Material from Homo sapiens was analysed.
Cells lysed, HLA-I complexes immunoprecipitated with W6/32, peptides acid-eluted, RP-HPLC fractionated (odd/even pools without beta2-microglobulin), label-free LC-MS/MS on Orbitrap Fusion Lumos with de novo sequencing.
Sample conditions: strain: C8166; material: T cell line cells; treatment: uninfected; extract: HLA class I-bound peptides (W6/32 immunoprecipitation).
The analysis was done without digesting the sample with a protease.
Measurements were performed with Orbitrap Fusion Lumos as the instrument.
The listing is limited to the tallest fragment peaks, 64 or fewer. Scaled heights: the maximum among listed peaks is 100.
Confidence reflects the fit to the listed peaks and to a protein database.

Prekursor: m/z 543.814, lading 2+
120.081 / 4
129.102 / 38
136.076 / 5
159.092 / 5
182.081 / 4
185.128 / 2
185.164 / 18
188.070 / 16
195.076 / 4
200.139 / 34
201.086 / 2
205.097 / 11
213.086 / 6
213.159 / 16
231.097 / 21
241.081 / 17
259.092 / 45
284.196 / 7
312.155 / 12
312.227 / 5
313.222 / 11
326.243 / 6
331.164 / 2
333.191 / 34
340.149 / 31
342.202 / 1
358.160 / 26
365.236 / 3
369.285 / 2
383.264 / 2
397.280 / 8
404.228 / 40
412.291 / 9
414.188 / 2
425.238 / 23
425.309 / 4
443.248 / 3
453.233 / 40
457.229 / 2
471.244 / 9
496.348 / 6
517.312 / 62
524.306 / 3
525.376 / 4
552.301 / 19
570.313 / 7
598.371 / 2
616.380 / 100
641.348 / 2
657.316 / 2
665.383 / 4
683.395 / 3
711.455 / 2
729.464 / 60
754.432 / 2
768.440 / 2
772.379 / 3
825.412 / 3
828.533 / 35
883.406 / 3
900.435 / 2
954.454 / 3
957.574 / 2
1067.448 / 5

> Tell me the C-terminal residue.
It is tryptophan (W).

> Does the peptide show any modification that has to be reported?
No, there is none to report.

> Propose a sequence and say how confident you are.
EEVIVIAKW - 99%

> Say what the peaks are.
205.10 y1, 333.19 y2, 404.23 y3, 517.31 y4, 616.38 y5, 729.46 y6, 365.24 y6^2, 828.53 y7, 957.57 y8, 259.09 b2, 358.16 b3, 471.24 b4, 570.31 b5, 683.40 b6, 754.43 b7, 241.08 b2-18, 340.15 b3-18, 453.23 b4-18, 552.30 b5-18, 665.38 b6-18, 231.10 a2, 443.25 a4, 185.13 int(IA), 185.16 int(VI-28), 200.14 int(AK), 213.16 int(VI), 284.20 int(VIA), 312.23 int(VIV), 313.22 int(IAK), 326.24 int(IVI), 342.20 int(EVI), 397.28 int(IVIA), 412.29 int(VIAK), 425.31 int(VIVI), 159.09 imm(W)

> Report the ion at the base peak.
The ion observed at m/z 616.380 is y5. It represents the last 5 residues (VIAKW), charge 1+.

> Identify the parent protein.
Cytoplasmic protein NCK2 (NCK2, O43639), residues 3 to 11.